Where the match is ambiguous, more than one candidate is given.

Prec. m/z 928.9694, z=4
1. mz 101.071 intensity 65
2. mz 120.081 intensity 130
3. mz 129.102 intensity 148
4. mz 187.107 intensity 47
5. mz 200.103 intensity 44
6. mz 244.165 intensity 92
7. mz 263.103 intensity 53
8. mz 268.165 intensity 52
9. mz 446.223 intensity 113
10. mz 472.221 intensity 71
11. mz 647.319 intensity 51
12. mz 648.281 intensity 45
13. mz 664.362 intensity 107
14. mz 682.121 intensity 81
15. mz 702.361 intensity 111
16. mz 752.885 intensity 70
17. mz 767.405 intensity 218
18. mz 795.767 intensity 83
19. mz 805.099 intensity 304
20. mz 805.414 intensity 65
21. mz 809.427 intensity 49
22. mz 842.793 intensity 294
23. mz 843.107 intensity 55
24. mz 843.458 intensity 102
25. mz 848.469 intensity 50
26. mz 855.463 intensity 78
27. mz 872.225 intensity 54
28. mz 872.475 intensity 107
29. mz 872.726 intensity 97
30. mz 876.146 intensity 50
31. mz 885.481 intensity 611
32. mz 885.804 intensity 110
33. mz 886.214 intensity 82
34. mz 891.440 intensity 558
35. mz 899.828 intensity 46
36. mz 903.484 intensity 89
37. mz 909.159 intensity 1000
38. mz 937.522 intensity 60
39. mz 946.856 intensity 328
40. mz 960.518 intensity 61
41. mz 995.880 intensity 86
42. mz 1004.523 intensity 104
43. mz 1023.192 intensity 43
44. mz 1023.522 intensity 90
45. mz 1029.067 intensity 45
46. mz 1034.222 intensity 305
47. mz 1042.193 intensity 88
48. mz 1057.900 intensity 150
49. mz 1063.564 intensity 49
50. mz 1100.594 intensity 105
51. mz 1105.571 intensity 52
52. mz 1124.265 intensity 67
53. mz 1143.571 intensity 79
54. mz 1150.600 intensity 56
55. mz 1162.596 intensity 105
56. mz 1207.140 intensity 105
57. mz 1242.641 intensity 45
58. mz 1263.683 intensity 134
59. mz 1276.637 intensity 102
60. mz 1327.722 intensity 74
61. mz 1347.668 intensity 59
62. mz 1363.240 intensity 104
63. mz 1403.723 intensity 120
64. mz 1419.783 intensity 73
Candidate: VSVTCVGPENRITQYFDSVITPETYEKELAPAR
How sure: possible, 60%
Observed mass: 3711.848 Da
Annotation:
120.081  imm(F)
1403.723  y12+
702.361  y12++
1023.522  y26+++ M+1
1042.193  y27+++
472.221  b5-H2O+
752.885  y13++
101.071  imm(Q)
268.165  b3-H2O+
809.427  y14++
187.107  b2+
1023.192  y26+++

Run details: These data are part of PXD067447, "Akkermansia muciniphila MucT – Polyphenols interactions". Material from Akkermansia muciniphila ATCC BAA-835 was analysed. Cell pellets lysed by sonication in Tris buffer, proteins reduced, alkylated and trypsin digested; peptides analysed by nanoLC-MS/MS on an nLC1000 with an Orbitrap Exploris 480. Sample details: strain: MucT (ATCC BAA-835); material: cells; medium: basal medium; treatment: vehicle control; time: 12 h. Proteolysis was carried out with trypsin. Peptides were fragmented with HCD and the spectra were recorded on Orbitrap Exploris 480.